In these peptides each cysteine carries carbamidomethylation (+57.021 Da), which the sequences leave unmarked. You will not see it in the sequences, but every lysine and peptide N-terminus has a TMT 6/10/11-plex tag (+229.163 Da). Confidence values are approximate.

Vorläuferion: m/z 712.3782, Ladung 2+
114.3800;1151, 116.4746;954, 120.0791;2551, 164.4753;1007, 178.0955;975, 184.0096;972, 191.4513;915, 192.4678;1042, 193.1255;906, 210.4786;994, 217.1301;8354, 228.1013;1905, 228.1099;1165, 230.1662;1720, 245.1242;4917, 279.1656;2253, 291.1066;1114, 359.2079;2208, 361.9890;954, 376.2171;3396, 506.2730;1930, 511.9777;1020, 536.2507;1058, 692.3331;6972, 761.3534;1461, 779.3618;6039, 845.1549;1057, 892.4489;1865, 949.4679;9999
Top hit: EFADSLGVPFL
Certainty: 99%
PTMs: only the fixed ones
Precursor mass error: -12.6 ppm
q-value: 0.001
Organism: Mus musculus
Observed mass: 1422.742 Da
What each peak is: {"immonium F": 120.0791, "internal PF-CO": 217.1301, "cleaved tag": 230.1662, "internal PF": 245.1242, "y(2)": 279.1656, "b(1)": 359.2079, "y(3)": 376.2171, "b(2)": 506.2730, "b(4)": 692.3331, "b(5)-H2O": 761.3534, "b(5)": 779.3618, "b(6)": 892.4489, "b(7)": 949.4679}

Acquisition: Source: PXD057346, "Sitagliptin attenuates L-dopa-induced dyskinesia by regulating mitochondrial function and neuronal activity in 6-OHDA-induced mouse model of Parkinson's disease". Sample organism: Mus musculus. Experimental condition: run type: fraction series; material: striatum; mixed conditions: vehicle + L-dopa and sitagliptin + L-dopa; fraction: fraction 01. Proteins were cut into peptides with trypsin. Fragmentation by HCD; spectra measured on Orbitrap Exploris 240.